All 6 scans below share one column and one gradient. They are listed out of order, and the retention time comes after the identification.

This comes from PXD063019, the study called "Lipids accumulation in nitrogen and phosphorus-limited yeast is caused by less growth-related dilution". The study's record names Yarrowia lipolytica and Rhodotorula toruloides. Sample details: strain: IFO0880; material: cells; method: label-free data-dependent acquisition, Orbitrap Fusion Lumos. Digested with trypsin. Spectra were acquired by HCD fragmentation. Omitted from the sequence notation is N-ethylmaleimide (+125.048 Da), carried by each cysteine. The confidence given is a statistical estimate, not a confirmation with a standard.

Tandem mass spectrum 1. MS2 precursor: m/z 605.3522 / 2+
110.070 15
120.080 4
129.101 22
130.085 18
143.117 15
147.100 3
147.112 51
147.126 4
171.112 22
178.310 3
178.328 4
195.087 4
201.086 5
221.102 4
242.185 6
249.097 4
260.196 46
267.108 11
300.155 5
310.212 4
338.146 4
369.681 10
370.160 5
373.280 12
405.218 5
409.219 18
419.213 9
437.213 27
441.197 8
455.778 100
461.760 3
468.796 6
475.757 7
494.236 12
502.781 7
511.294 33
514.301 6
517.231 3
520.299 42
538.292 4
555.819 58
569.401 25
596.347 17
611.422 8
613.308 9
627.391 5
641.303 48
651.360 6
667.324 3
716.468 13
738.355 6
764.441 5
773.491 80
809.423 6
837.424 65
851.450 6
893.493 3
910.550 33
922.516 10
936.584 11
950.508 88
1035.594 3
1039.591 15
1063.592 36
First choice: VAEHGFPVIIK
Certainty: near certain
Assigned peaks: 147.112 = y1+ | 260.196 = y2+ | 373.280 = y3+ | 569.401 = y5+ | 716.468 = y6+ | 773.491 = y7+ | 910.550 = y8+ | 455.778 = y8++ | 1039.591 = y9+ | 520.299 = y9++ | 555.819 = y10++ | 171.112 = b2+ | 300.155 = b3+ | 437.213 = b4+ | 494.236 = b5+ | 641.303 = b6+ | 738.355 = b7+ | 369.681 = b7++ | 837.424 = b8+ | 419.213 = b8++ | 950.508 = b9+ | 475.757 = b9++ | 1063.592 = b10+ | 129.101 = y1-H2O+ | 130.085 = y1-NH3+ | 242.185 = y2-H2O+ | 511.294 = y9-H2O++ | 143.117 = a2+ | 409.219 = a4+ | 613.308 = a6+ | 922.516 = a9+ | 1035.594 = a10+ | 596.347 = parent-H2O++ | 195.087 = internal HG | 201.086 = internal AE | 249.097 = internal EH-H2O | 267.108 = internal EH | 310.212 = internal PVI | 338.146 = internal AEH | 110.070 = immonium H | 120.080 = immonium F
Eluted at 72.7 min

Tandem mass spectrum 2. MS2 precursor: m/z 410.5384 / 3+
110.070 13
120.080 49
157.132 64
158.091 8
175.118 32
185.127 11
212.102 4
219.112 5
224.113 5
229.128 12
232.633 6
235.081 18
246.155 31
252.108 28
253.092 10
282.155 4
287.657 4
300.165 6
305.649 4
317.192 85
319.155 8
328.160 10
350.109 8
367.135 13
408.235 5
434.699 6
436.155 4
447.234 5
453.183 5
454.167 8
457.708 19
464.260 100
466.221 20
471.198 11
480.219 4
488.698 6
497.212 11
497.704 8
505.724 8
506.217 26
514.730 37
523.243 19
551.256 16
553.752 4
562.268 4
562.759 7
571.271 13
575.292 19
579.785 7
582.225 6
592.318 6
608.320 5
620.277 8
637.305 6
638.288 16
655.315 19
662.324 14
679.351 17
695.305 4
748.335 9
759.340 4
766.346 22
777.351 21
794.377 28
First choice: ALNHDSQFAAR
Certainty: near certain
Assigned peaks: 175.118 = y1+ | 246.155 = y2+ | 317.192 = y3+ | 464.260 = y4+ | 232.633 = y4++ | 592.318 = y5+ | 679.351 = y6+ | 794.377 = y7+ | 466.221 = y8++ | 523.243 = y9++ | 579.785 = y10++ | 185.127 = b2+ | 551.256 = b5+ | 638.288 = b6+ | 766.346 = b7+ | 158.091 = y1-NH3+ | 229.128 = y2-NH3+ | 300.165 = y3-NH3+ | 447.234 = y4-NH3+ | 575.292 = y5-NH3+ | 662.324 = y6-NH3+ | 777.351 = y7-NH3+ | 457.708 = y8-NH3++ | 514.730 = y9-NH3++ | 571.271 = y10-NH3++ | 620.277 = b6-H2O+ | 748.335 = b7-H2O+ | 157.132 = a2+ | 219.112 = internal FA | 224.113 = internal NH-CO | 252.108 = internal NH | 253.092 = internal HD | 367.135 = internal NHD | 454.167 = internal NHDS | 480.219 = internal LNHD | 110.070 = immonium H | 120.080 = immonium F
Eluted at 21.0 min

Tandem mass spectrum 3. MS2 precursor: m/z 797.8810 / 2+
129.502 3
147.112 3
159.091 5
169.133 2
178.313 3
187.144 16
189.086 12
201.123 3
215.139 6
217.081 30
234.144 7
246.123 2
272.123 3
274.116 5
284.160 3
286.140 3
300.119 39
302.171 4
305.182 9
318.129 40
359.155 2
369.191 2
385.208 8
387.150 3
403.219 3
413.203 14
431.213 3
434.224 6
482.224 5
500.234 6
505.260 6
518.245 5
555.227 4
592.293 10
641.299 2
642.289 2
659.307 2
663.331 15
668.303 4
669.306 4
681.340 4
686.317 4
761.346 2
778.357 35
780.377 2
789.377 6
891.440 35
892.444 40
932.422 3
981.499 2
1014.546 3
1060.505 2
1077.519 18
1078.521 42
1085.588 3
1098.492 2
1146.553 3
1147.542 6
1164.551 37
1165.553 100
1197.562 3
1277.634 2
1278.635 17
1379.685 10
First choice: SETISWLDASAEASK
Certainty: near certain
Assigned peaks: 147.112 = y1+ | 234.144 = y2+ | 305.182 = y3+ | 434.224 = y4+ | 505.260 = y5+ | 592.293 = y6+ | 663.331 = y7+ | 778.357 = y8+ | 891.440 = y9+ | 1077.519 = y10+ | 1164.551 = y11+ | 1277.634 = y12+ | 217.081 = b2+ | 318.129 = b3+ | 431.213 = b4+ | 518.245 = b5+ | 300.119 = b3-H2O+ | 413.203 = b4-H2O+ | 500.234 = b5-H2O+ | 686.317 = b6-H2O+ | 189.086 = a2+ | 403.219 = a4+ | 187.144 = internal TI-CO | 201.123 = internal IS | 215.139 = internal TI | 246.123 = internal SW-CO | 272.123 = internal AEA | 274.116 = internal SW | 284.160 = internal TIS-H2O | 302.171 = internal TIS | 359.155 = internal ASAE | 159.091 = immonium W | 892.444 = y9+ M+1
Eluted at 73.4 min

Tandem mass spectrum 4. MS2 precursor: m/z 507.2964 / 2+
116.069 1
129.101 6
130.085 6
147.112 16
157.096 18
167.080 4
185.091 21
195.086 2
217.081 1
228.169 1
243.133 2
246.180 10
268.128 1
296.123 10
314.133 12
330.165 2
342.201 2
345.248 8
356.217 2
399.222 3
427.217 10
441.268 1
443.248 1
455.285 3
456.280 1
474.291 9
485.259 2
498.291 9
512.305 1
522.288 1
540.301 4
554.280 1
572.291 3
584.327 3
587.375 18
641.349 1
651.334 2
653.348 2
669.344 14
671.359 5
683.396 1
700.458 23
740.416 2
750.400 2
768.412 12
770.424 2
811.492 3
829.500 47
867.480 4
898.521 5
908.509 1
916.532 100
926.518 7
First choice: PSELLEVVK
Certainty: near certain
Assigned peaks: 147.112 = y1+ | 246.180 = y2+ | 345.248 = y3+ | 474.291 = y4+ | 587.375 = y5+ | 700.458 = y6+ | 829.500 = y7+ | 916.532 = y8+ | 185.091 = b2+ | 314.133 = b3+ | 427.217 = b4+ | 540.301 = b5+ | 669.344 = b6+ | 768.412 = b7+ | 867.480 = b8+ | 129.101 = y1-H2O+ | 130.085 = y1-NH3+ | 228.169 = y2-H2O+ | 456.280 = y4-H2O+ | 811.492 = y7-H2O+ | 898.521 = y8-H2O+ | 167.080 = b2-H2O+ | 296.123 = b3-H2O+ | 522.288 = b5-H2O+ | 651.334 = b6-H2O+ | 750.400 = b7-H2O+ | 157.096 = a2+ | 399.222 = a4+ | 512.305 = a5+ | 641.349 = a6+ | 740.416 = a7+ | 498.291 = parent-H2O++ | 217.081 = internal SE | 243.133 = internal EL | 330.165 = internal SEL | 342.201 = internal LEV | 356.217 = internal ELL | 441.268 = internal LEVV | 443.248 = internal SELL | 455.285 = internal LLEV | 485.259 = internal ELLE
Eluted at 80.5 min

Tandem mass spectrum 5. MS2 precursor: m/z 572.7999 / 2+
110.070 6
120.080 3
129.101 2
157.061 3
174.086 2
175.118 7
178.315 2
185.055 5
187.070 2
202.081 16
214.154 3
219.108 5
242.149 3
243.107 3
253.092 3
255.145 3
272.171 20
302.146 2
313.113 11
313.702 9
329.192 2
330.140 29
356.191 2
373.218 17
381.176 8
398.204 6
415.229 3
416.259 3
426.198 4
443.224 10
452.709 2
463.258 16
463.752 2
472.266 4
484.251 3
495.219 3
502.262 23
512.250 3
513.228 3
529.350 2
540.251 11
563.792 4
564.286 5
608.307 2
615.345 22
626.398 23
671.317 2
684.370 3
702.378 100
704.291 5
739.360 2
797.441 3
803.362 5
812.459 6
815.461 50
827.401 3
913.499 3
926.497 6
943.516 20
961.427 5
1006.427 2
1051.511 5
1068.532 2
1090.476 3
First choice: SNQLSLETPR
Certainty: near certain
Assigned peaks: 175.118 = y1+ | 272.171 = y2+ | 373.218 = y3+ | 502.262 = y4+ | 615.345 = y5+ | 702.378 = y6+ | 815.461 = y7+ | 943.516 = y8+ | 472.266 = y8++ | 202.081 = b2+ | 330.140 = b3+ | 443.224 = b4+ | 255.145 = y2-NH3+ | 356.191 = y3-NH3+ | 484.251 = y4-H2O+ | 684.370 = y6-H2O+ | 797.441 = y7-H2O+ | 926.497 = y8-NH3+ | 463.258 = y8-H2O++ | 463.752 = y8-NH3++ | 185.055 = b2-NH3+ | 313.113 = b3-NH3+ | 426.198 = b4-NH3+ | 512.250 = b5-H2O+ | 513.228 = b5-NH3+ | 174.086 = a2+ | 302.146 = a3+ | 415.229 = a4+ | 563.792 = parent-H2O++ | 564.286 = parent-NH3++ | 214.154 = internal QL-CO | 242.149 = internal QL | 243.107 = internal NQ
Eluted at 40.3 min

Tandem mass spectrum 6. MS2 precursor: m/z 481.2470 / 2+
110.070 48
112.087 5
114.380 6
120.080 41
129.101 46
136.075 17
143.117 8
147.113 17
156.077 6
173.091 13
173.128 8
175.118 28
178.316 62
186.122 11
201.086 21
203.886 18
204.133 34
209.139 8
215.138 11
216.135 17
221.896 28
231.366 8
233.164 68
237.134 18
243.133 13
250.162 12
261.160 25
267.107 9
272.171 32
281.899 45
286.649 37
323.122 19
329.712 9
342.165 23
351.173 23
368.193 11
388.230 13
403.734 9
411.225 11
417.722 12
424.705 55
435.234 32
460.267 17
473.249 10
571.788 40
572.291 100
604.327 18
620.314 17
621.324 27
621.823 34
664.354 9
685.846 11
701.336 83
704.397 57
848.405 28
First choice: LFEHYPR
Certainty: near certain
Assigned peaks: 175.118 = y1+ | 272.171 = y2+ | 435.234 = y3+ | 572.291 = y4+ | 286.649 = y4++ | 701.336 = y5+ | 351.173 = y5++ | 848.405 = y6+ | 424.705 = y6++ | 261.160 = b2+ | 342.165 = y5-H2O++ | 233.164 = a2+ | 267.107 = internal EH | 110.070 = immonium H | 112.087 = immonium R-NH3 | 120.080 = immonium F | 136.075 = immonium Y
Eluted at 37.8 min